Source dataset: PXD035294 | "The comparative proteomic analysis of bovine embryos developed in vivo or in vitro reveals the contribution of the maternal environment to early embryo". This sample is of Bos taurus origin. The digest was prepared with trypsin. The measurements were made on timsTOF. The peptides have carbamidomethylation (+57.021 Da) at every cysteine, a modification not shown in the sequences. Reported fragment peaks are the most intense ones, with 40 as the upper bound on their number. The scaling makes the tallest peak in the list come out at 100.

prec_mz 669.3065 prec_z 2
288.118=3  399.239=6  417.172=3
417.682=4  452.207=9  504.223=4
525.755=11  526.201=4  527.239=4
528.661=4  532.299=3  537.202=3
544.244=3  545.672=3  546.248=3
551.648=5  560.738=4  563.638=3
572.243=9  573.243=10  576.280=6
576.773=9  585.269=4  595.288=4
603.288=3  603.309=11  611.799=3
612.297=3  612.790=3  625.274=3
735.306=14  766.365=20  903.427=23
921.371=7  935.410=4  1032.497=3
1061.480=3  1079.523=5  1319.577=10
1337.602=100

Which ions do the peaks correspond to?
  603.309 y6
  766.365 y7
  903.427 y8
  525.755 y9++
  576.280 y10++
  611.799 y11++
  288.118 b3
  572.243 b5
  735.306 b6
  921.371 b8
  560.738 b10++
  1032.497 y9-H2O
  603.288 y11-NH3++
  417.172 b4-H2O
  1337.602 precursor
  612.297 y11++ M+1

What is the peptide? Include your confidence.
DATFHYGEQAAK
Assignment confidence: firm
Also possible: none

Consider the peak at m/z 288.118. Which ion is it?
That's b3 at m/z 288.118, in other words the first 3 residues (DAT), charge 1+.

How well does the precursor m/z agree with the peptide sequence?
-4.7 ppm, based on a calculated m/z of 669.3097.

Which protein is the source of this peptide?
Immunoglobulin superfamily member 3 (IGSF3, F1MJ00), residues 893 to 904.